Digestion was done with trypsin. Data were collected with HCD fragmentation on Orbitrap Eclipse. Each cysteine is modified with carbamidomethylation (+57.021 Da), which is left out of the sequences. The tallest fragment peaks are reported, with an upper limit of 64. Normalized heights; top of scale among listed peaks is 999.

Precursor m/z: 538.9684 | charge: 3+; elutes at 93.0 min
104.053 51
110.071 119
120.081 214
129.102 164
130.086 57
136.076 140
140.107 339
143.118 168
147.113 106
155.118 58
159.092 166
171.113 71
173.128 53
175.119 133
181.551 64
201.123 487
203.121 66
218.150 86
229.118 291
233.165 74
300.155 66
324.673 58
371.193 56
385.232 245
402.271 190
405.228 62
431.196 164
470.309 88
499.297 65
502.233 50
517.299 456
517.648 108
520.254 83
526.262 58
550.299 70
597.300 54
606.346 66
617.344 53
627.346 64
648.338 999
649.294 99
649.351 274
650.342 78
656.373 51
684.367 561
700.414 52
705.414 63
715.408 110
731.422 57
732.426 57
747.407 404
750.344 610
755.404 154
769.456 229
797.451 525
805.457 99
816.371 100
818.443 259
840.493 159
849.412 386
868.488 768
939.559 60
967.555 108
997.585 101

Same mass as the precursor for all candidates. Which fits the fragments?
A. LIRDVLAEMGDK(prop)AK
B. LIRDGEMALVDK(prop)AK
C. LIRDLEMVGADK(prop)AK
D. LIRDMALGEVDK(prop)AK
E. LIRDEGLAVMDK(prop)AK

Best fit: E

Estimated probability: 90%
Peak labels: 147.113 = y1; 218.150 = y2; 402.271 = y3; 517.299 = y4; 648.338 = y5; 324.673 = y5(2+); 747.407 = y6; 818.443 = y7; 627.346 = b5; 684.367 = b6; 797.451 = b7; 868.488 = b8; 967.555 = b9; 129.102 = y1-H2O; 130.086 = y1-NH3; 201.123 = y2-NH3; 550.299 = y10-H2O(2+); 656.373 = a6; 769.456 = a7; 840.493 = a8; 939.559 = a9; 143.118 = internal GL-CO; 171.113 = internal GL; 300.155 = internal DK(prop); 371.193 = internal DK(prop)A; 431.196 = internal MDK(prop); 502.233 = internal MDK(prop)A; 104.053 = imm. M